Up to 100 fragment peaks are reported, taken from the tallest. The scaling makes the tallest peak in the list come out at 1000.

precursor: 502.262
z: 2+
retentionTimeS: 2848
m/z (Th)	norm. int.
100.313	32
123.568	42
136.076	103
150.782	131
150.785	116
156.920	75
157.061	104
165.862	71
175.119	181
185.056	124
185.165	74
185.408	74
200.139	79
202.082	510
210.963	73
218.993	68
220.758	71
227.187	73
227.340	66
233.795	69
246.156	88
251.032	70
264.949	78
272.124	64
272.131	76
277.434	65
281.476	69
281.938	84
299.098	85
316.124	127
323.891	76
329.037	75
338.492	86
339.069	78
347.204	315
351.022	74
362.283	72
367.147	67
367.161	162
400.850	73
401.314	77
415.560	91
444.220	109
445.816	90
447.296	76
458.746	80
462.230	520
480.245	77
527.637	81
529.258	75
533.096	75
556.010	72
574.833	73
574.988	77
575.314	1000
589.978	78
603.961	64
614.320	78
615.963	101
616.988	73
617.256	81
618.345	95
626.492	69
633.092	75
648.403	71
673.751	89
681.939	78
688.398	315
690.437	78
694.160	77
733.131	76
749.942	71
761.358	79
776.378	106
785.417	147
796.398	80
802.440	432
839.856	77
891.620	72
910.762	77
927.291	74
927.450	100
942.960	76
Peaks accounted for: 175.119 = y1; 246.156 = y2; 347.204 = y3; 462.230 = y4; 575.314 = y5; 688.398 = y6; 802.440 = y7; 458.746 = y8^2+; 202.082 = b2; 316.124 = b3; 444.220 = y4-18; 785.417 = y7-17; 185.056 = b2-17; 299.098 = b3-17
Putative IDs: {"SNNLLDTAR": 0.99}
PTMs: none | Molecular formula: C40H70N14O16 | Calculated monoisotopic mass: 1002.5094 Da | Cleavages seen: 8 of 8 | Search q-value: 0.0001 | Organism: Chlamydomonas reinhardtii | Measured neutral mass: 1002.509 Da

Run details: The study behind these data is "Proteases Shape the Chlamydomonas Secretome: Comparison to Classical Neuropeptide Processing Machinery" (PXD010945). The biological material was derived from Chlamydomonas reinhardtii. Experimental condition: material: soluble secretome of mating gametes; extract: SDS-PAGE gel slice, tryptic digest. Protease used: trypsin. Acquisition was done on Orbitrap Fusion.